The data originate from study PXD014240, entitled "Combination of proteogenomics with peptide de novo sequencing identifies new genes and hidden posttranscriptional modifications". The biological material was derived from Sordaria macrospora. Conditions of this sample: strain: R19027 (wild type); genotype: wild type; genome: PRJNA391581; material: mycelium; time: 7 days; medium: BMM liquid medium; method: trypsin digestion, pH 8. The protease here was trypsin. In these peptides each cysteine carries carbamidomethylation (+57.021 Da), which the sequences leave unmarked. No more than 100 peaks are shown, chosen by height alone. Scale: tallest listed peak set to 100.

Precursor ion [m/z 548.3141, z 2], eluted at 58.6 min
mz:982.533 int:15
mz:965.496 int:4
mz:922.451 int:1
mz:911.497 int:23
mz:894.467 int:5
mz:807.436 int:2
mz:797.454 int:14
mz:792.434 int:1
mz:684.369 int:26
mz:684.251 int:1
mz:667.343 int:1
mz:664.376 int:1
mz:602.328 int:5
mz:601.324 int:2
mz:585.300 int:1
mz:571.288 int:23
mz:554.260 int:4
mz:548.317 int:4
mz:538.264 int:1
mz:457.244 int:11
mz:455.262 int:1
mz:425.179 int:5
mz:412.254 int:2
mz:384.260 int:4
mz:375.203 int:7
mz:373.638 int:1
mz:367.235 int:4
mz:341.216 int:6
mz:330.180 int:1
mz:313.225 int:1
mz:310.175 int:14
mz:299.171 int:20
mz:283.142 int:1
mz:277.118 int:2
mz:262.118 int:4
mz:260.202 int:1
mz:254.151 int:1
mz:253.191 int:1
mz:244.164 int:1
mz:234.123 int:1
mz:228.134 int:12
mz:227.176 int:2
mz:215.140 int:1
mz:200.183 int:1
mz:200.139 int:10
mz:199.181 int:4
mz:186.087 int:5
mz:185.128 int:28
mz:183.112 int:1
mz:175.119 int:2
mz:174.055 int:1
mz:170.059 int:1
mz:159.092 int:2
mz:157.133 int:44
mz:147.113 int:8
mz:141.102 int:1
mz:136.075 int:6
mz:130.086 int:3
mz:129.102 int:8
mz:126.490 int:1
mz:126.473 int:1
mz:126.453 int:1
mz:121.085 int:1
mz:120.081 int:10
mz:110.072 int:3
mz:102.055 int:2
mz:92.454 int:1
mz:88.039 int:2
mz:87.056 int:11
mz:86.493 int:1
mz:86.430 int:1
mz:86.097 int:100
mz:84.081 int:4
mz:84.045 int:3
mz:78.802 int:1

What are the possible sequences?
LANLINFYK
P(correct): 0.99

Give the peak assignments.
| m/z | ion |
|---|---|
| 147.11 | y1 |
| 310.18 | y2 |
| 457.24 | y3 |
| 571.29 | y4 |
| 684.37 | y5 |
| 797.45 | y6 |
| 911.50 | y7 |
| 982.53 | y8 |
| 185.13 | b2 |
| 299.17 | b3 |
| 412.25 | b4 |
| 129.10 | y1-H2O |
| 130.09 | y1-NH3 |
| 554.26 | y4-NH3 |
| 667.34 | y5-NH3 |
| 894.47 | y7-NH3 |
| 157.13 | a2 |
| 384.26 | a4 |
| 186.09 | internal-AN |
| 199.18 | internal-LI-CO |
| 200.14 | internal-NL-CO |
| 227.18 | internal-LI |
| 228.13 | internal-NL |
| 234.12 | internal-NF-CO |
| 262.12 | internal-NF |
| 341.22 | internal-NLI |
| 375.20 | internal-INF |
| 425.18 | internal-NFY |
| 455.26 | internal-NLIN |
| 538.26 | internal-INFY |
| 84.08 | imm(K-NH3) |
| 86.10 | imm(L/I) |
| 87.06 | imm(N) |
| 120.08 | imm(F) |
| 136.08 | imm(Y) |
| 121.09 | imm(F) 13C |
| 200.18 | internal-LI-CO 13C |

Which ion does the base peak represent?
m/z 86.097 is identified as imm(L/I), representing the immonium ion of leucine or isoleucine.